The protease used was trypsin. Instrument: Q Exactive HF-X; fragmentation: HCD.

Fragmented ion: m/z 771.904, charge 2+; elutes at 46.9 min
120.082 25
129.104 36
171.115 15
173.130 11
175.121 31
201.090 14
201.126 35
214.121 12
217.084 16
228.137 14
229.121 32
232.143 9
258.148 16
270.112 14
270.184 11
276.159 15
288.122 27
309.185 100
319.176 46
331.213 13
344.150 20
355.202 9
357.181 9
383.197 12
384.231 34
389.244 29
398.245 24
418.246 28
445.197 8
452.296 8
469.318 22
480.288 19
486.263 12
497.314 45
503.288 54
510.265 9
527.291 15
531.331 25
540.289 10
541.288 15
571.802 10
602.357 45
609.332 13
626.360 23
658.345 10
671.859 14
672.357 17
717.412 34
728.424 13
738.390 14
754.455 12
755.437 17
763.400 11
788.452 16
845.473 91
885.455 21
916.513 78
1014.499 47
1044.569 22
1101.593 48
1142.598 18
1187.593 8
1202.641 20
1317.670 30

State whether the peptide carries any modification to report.
None to report.

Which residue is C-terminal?
That is arginine (R).

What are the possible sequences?
AESLKEFTAIYDR
Chance of being right: 99%

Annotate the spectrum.
y1 at 175.12; y6 at 738.39; y7 at 885.46; y8 at 1014.50; y9 at 1142.60; y9^2+ at 571.80; y11^2+ at 671.86; b2 at 201.09; b3 at 288.12; b6 at 658.35; b3-H2O at 270.11; b4-H2O at 383.20; F immonium at 120.08; y11^2+ iso1 at 672.36

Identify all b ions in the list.
b2, b3 and b6.